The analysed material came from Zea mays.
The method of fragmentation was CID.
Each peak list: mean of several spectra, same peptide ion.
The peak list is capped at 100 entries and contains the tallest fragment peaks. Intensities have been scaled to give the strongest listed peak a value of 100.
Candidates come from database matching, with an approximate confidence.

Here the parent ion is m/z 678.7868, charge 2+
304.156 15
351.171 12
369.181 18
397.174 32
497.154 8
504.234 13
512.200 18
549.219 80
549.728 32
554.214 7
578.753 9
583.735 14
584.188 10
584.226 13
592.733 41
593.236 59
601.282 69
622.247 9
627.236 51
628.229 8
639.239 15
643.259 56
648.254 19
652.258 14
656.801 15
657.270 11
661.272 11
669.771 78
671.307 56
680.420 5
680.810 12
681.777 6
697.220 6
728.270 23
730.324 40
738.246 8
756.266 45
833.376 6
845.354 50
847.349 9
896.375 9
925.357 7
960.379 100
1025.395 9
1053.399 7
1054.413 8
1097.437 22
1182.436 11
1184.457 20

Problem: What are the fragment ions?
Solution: 960.38 = y8 | 549.22 = y9^2 | 669.77 = precursor-H2O^2 | 601.28 = y5 | 593.24 = y10^2+i | 643.26 = y11^2 | 627.24 = b6 | 845.35 = y7 | 756.27 = b7 | 592.73 = y10^2 | 730.32 = y6 | 397.17 = b4 | 549.73 = y9^2+i | 728.27 = a7 | 1097.44 = y9 | 1184.46 = y10 | 512.20 = b5 | 369.18 = a4 | 304.16 = y2 | 583.74 = y10-H2O^2 | 504.23 = y4 | 584.23 = y10-NH3^2 | 1182.44 = b11 | 1025.40 = a10 | 497.15 = internal-HDDE | 628.23 = b6+i | 1054.41 = b10+i | 738.25 = b7-H2O | 1053.40 = b10

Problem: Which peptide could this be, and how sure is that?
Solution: ATSHDDEPAEER
How sure: 99%
Lower-ranked matches: none

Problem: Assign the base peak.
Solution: m/z 960.379 is labelled y8, which refers to the last 8 residues (DDEPAEER), charge 1+.

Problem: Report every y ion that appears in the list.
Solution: y2, y4, y5, y6, y7, y8, y9, y10 and y11.